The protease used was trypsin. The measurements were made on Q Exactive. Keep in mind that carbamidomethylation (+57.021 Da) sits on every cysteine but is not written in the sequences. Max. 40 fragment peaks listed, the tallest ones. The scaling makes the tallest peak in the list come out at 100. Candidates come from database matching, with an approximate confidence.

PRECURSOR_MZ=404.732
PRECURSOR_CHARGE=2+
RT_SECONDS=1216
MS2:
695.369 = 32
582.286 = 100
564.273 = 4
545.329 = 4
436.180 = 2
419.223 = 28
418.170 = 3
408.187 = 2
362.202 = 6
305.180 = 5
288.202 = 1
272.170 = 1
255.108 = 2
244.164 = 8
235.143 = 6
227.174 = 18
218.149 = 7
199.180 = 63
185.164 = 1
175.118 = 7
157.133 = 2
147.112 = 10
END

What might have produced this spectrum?
ILYGGSAK
Reliability: confident, 99%

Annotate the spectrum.
y1 = 147.112 | a2 = 199.180 | y2 = 218.149 | b2 = 227.174 | y3 = 305.180 | y4 = 362.202 | y5 = 419.223 | y6-H2O = 564.273 | y6 = 582.286 | y7 = 695.369

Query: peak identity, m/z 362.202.
m/z 362.202 corresponds to y4, i.e. the last 4 residues (GSAK), charge 1+.

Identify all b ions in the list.
b2.